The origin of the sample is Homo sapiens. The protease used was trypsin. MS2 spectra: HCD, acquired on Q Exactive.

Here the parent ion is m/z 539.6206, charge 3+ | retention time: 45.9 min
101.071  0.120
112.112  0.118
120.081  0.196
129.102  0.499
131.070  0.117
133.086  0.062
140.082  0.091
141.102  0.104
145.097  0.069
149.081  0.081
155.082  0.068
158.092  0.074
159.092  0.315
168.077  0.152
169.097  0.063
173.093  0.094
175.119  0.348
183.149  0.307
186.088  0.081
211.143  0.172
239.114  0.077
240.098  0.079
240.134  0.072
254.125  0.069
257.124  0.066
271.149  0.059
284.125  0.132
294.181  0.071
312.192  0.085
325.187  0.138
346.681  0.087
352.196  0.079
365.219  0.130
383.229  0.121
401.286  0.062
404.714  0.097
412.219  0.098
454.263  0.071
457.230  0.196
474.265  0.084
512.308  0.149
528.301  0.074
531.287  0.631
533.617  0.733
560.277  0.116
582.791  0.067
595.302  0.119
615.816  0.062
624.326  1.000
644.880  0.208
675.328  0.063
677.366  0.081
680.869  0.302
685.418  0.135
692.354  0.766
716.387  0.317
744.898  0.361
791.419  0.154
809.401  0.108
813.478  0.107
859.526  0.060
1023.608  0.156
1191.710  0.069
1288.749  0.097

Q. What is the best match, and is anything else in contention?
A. QGALWNRVPC[Carbamidomethyl]FLR (0.99)

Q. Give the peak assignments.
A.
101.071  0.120 [a1]
112.112  0.118 [unassigned]
120.081  0.196 [imm F]
129.102  0.499 [unassigned]
131.070  0.117 [unassigned]
133.086  0.062 [unassigned]
140.082  0.091 [unassigned]
141.102  0.104 [unassigned]
145.097  0.069 [unassigned]
149.081  0.081 [unassigned]
155.082  0.068 [unassigned]
158.092  0.074 [a2]
159.092  0.315 [imm W]
168.077  0.152 [b2-H2O]
169.097  0.063 [unassigned]
173.093  0.094 [unassigned]
175.119  0.348 [y1]
183.149  0.307 [unassigned]
186.088  0.081 [b2]
211.143  0.172 [unassigned]
239.114  0.077 [b3-H2O]
240.098  0.079 [b3-NH3]
240.134  0.072 [unassigned]
254.125  0.069 [unassigned]
257.124  0.066 [b3]
271.149  0.059 [internal NR]
284.125  0.132 [unassigned]
294.181  0.071 [unassigned]
312.192  0.085 [unassigned]
325.187  0.138 [unassigned]
346.681  0.087 [y5++]
352.196  0.079 [b4-H2O]
365.219  0.130 [unassigned]
383.229  0.121 [unassigned]
401.286  0.062 [unassigned]
404.714  0.097 [b7-H2O++]
412.219  0.098 [unassigned]
454.263  0.071 [unassigned]
457.230  0.196 [internal WNR]
474.265  0.084 [y7++]
512.308  0.149 [unassigned]
528.301  0.074 [unassigned]
531.287  0.631 [y8++]
533.617  0.733 [prec-H2O+++]
560.277  0.116 [unassigned]
582.791  0.067 [b10-H2O++]
595.302  0.119 [y4]
615.816  0.062 [y9-NH3++]
624.326  1.000 [y9++]
644.880  0.208 [unassigned]
675.328  0.063 [y5-NH3]
677.366  0.081 [unassigned]
680.869  0.302 [y10++]
685.418  0.135 [unassigned]
692.354  0.766 [y5]
716.387  0.317 [y11++]
744.898  0.361 [y12++]
791.419  0.154 [y6]
809.401  0.108 [b7-NH3]
813.478  0.107 [unassigned]
859.526  0.060 [unassigned]
1023.608  0.156 [unassigned]
1191.710  0.069 [unassigned]
1288.749  0.097 [unassigned]

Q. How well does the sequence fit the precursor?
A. Computed m/z 539.6208, giving -0.4 ppm error.